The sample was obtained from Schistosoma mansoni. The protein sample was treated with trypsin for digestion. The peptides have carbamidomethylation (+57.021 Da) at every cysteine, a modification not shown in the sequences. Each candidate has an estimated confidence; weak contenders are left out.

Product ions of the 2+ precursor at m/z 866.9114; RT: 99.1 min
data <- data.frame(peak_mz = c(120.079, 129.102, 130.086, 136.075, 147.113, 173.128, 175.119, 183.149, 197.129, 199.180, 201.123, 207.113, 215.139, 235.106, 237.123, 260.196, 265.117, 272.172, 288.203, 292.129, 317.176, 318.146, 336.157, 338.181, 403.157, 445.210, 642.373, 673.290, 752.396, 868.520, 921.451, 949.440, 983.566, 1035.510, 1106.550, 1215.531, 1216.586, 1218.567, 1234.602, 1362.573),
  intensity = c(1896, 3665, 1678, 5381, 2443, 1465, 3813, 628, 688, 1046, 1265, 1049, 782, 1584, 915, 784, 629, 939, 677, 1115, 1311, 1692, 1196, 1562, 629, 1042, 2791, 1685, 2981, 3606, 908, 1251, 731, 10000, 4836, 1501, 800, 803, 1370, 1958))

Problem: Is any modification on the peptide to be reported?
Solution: Nope.

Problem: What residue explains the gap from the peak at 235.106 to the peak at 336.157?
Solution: Spacing 101.051 -> threonine (T), residue mass 101.048.

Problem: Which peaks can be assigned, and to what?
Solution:
ion	m/z
y1 +R	175.119
y2 +Y	338.181
y6	752.396
y9 +PAD	1035.510
y10 +A	1106.550
y11 +Q	1234.602
b2 +YA	235.106
b3 +T	336.157
y11-H2O	1216.586
b3-H2O	318.146
a2	207.113
internal TL-H2O	197.129
internal TL	215.139
internal TY-CO	237.123
internal TY	265.117
internal YQ	292.129
Imm-Y	136.075

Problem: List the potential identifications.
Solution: YATYQAPADTLAEYR
P(correct): 0.99

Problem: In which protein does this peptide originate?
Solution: Guanine nucleotide-binding protein G(s) subunit alpha (P30669), residues 299 to 313; it is shared, with other genes numbering 1.